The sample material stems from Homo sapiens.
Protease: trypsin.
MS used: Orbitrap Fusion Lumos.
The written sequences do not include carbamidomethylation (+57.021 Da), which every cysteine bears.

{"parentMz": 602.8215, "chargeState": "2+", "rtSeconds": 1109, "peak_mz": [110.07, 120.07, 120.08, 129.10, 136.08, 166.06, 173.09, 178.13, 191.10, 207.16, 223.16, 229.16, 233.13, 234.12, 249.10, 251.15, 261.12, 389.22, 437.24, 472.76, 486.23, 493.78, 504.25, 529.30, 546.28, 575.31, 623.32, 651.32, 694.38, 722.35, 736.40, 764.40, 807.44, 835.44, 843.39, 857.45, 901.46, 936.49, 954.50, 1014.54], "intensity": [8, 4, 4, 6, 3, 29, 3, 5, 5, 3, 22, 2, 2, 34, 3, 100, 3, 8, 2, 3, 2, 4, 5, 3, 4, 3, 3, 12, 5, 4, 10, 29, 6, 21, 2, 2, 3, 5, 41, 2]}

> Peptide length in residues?
Residues: 10.

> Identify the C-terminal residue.
T, threonine.

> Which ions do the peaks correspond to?
120.07 y1 +T, 191.10 y2 +A, 694.38 y6, 857.45 y7 +Y, 954.50 y8 +P, 546.28 y9 2+ +H, 251.15 b2 +LH, 901.46 b7, 1014.54 b8 +I, 173.09 y2-H2O, 936.49 y8-H2O, 223.16 a2, 233.13 int PY-CO, 261.12 int PY, 389.22 int PYK, 651.32 int PYKDF, 764.40 int PYKDFI, 110.07 immonium H, 120.08 immonium F, 136.08 immonium Y

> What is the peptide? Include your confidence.
#1 LHPYKDFIAT (confidence 99%)

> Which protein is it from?
Prostatic acid phosphatase (ACP3, P15309), residues 181 to 190.

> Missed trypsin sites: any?
Yes, 1: after K5.

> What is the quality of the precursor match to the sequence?
The calculated m/z comes out at 602.8217, for an error of -0.3 ppm.

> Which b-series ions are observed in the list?
b2, b7 and b8.